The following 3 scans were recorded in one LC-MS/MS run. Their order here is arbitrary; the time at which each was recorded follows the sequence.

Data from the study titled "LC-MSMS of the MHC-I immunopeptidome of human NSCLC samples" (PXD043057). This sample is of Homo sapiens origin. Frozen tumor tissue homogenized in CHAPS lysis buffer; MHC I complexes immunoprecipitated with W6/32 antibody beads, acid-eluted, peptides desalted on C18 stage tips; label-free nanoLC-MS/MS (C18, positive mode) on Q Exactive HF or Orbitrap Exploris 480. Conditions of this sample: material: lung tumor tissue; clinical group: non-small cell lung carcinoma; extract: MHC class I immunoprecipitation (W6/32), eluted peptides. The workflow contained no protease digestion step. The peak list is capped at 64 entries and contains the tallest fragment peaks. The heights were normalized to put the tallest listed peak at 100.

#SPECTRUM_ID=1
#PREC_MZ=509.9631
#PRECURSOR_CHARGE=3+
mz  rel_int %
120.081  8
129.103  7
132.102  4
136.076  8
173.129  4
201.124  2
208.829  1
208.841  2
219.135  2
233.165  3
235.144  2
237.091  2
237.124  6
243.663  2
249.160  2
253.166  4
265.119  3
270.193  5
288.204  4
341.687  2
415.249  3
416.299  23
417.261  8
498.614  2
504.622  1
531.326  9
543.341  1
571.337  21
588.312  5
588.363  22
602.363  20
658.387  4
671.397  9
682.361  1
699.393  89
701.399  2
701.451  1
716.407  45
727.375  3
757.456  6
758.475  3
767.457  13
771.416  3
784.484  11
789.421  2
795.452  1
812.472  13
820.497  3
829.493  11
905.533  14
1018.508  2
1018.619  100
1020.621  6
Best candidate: LRFPGQLNADLRK (confidence 99%)
Peaks accounted for:
120.08: imm F
129.10: y1-18
253.17: b2-17
270.19: b2
341.69: b6-17^2+
415.25: y7^2+
416.30: y3
417.26: b3
531.33: y4
543.34: a5
571.34: b5
602.36: y5
671.40: a6
699.39: b6
716.41: y6
784.48: a7
795.45: b7-17
812.47: b7
829.49: y7
Eluted at 64.8 min

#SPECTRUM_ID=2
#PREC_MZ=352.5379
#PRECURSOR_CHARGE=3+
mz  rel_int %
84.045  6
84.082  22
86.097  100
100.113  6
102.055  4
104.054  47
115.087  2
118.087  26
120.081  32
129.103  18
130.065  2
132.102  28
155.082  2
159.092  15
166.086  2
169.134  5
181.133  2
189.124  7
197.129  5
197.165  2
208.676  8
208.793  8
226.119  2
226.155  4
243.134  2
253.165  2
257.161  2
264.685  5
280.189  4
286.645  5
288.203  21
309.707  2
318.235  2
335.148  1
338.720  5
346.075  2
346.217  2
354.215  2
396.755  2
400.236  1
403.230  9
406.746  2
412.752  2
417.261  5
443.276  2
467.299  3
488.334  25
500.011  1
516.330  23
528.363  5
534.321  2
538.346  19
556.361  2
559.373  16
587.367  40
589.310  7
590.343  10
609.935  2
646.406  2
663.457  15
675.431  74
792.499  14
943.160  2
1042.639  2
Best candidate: KAGPIWDLR (confidence 98%)
Peaks accounted for:
84.08: imm K-17
86.10: imm L/I
159.09: imm W
226.12: AGP internal
257.16: b3
286.65: y4-17^2+
288.20: y2
354.22: b4
403.23: y3
467.30: b5
589.31: y4
Eluted at 68.8 min

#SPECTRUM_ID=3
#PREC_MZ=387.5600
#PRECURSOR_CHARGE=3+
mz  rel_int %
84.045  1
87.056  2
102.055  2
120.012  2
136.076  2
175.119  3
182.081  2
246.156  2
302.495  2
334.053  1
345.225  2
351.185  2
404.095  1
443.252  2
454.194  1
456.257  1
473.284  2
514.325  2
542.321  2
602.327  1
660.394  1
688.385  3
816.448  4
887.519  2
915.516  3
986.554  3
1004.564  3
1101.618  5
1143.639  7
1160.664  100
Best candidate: RRFVEQVAR (confidence 99%)
Peaks accounted for:
84.05: imm E-18
102.06: imm E
175.12: y1
246.16: y2
345.23: y3
443.25: b3-17
456.26: y4-17
473.28: y4
542.32: b4-17
602.33: y5
660.39: a5
688.39: b5
816.45: b6
887.52: a7
915.52: b7
986.55: b8
1004.56: y8
1160.66: precursor
Eluted at 24.5 min